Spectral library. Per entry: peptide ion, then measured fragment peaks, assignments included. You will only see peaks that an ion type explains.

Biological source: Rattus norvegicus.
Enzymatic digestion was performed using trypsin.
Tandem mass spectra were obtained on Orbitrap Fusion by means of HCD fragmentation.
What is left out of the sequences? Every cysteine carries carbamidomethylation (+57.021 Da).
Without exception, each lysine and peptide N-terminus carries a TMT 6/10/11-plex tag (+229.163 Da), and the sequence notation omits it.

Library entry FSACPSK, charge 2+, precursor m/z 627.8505
230.170 ; intensité 100 cleaved tag
349.244 ; intensité 10 a1
376.276 ; intensité 17 y1
377.239 ; intensité 10 b1
436.276 ; intensité 5 a2
463.308 ; intensité 4 y2
464.271 ; intensité 13 b2
507.313 ; intensité 5 a3
535.308 ; intensité 8 b3
560.361 ; intensité 20 y3
667.343 ; intensité 9 a4
695.338 ; intensité 7 b4
720.391 ; intensité 5 y4
How sure: near certain

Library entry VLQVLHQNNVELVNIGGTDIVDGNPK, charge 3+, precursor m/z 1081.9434
230.170 ; intensité 63 cleaved tag
266.125 ; intensité 11 int(HQ)
301.244 ; intensité 14 a1
329.239 ; intensité 29 b1
331.125 ; intensité 6 int(GGTD)
376.277 ; intensité 20 y1
442.323 ; intensité 20 b2
460.301 ; intensité 25 b6^2
473.329 ; intensité 100 y2
524.330 ; intensité 30 b7^2
542.390 ; intensité 5 a3
570.382 ; intensité 69 b3
572.838 ; intensité 6 b8-17^2
581.352 ; intensité 21 b8^2
587.372 ; intensité 6 y3
629.860 ; intensité 16 b9-17^2
638.373 ; intensité 43 b9^2
641.455 ; intensité 12 a4
644.394 ; intensité 32 y4
669.451 ; intensité 79 b4
679.397 ; intensité 8 b10-17^2
687.907 ; intensité 17 b10^2
743.916 ; intensité 18 b11-17^2
752.428 ; intensité 26 b11^2
759.421 ; intensité 9 y5
782.535 ; intensité 88 b5
891.600 ; intensité 9 a6
919.593 ; intensité 19 b6
How sure: near certain

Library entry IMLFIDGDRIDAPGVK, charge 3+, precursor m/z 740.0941
120.080 ; intensité 12 imm F
230.170 ; intensité 100 cleaved tag
245.131 ; intensité 6 int(ML)
315.259 ; intensité 27 a1
343.254 ; intensité 34 b1
376.276 ; intensité 35 y1
385.219 ; intensité 9 int(DRI)
474.295 ; intensité 34 b2
475.344 ; intensité 7 y2
532.366 ; intensité 16 y3
542.838 ; intensité 21 y8^2
587.379 ; intensité 31 b3
628.862 ; intensité 50 y10^2
629.419 ; intensité 49 y4
645.858 ; intensité 8 b9^2
700.456 ; intensité 34 y5
706.452 ; intensité 7 a4
734.448 ; intensité 30 b4
759.913 ; intensité 32 b11^2
815.483 ; intensité 8 y6
847.531 ; intensité 11 b5
938.514 ; intensité 11 y15^2
962.558 ; intensité 26 b6
1134.606 ; intensité 6 b8
How sure: near certain

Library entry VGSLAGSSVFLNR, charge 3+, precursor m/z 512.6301
120.081 ; intensité 38 imm F
158.092 ; intensité 13 y1-17
175.119 ; intensité 45 y1
230.170 ; intensité 85 cleaved tag
272.135 ; intensité 22 y2-17
289.162 ; intensité 14 y2
301.244 ; intensité 12 a1
329.239 ; intensité 18 b1
385.220 ; intensité 10 y3-17
386.260 ; intensité 19 b2
402.246 ; intensité 26 y3
445.297 ; intensité 27 a3
455.282 ; intensité 19 b3-18
473.292 ; intensité 100 b3
549.314 ; intensité 91 y4
558.381 ; intensité 36 a4
568.366 ; intensité 11 b4-18
586.376 ; intensité 94 b4
648.382 ; intensité 28 y5
657.412 ; intensité 28 b5
714.434 ; intensité 22 b6
735.414 ; intensité 21 y6
783.456 ; intensité 12 b7-18
801.466 ; intensité 10 b7
870.487 ; intensité 15 b8-18
879.467 ; intensité 18 y8
How sure: near certain